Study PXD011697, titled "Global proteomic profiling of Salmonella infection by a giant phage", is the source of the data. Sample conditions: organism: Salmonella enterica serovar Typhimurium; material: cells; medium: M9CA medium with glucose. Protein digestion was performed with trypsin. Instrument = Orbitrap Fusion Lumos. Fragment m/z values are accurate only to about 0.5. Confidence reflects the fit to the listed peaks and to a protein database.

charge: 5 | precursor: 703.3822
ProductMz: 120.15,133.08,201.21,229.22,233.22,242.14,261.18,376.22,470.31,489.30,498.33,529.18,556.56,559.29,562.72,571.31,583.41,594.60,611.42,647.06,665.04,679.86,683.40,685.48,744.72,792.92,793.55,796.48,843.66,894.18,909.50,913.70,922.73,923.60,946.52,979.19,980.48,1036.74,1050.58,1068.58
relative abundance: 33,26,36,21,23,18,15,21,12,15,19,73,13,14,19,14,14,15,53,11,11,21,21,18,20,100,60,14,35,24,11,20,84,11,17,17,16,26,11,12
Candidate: KVAAQIPN(+0.98)GSTLFIDIGTTPEAVAHALLGHSNLR [very likely]
PTMs: deamidation on N8
Calculated mass: 3511.8787 Da
Explained intensity: 59%
Cleavages seen: 18 of 33
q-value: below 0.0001
Precursor neutral mass: 3511.875 Da
Order not fixed by the main ion series: K1-Q5, P7-T11, L12-F13, A22-A24, G29-H30, S31-R34
Matched peaks: 120.15: immonium F; 470.31: a5; 489.30: y4; 498.33: b5; 559.29: y10++; 583.41: a6; 611.42: b6; 665.04: b13++; 679.86: y13++; 683.40: y6; 744.72: y14++; 792.92: y15++; 796.48: y7; 843.66: y16++; 894.18: y17++; 909.50: y8; 913.70: y18-H2O++; 922.73: y18++; 979.19: y19++; 980.48: y9; 1036.74: y20++; 1050.58: b11-H2O; 1068.58: b11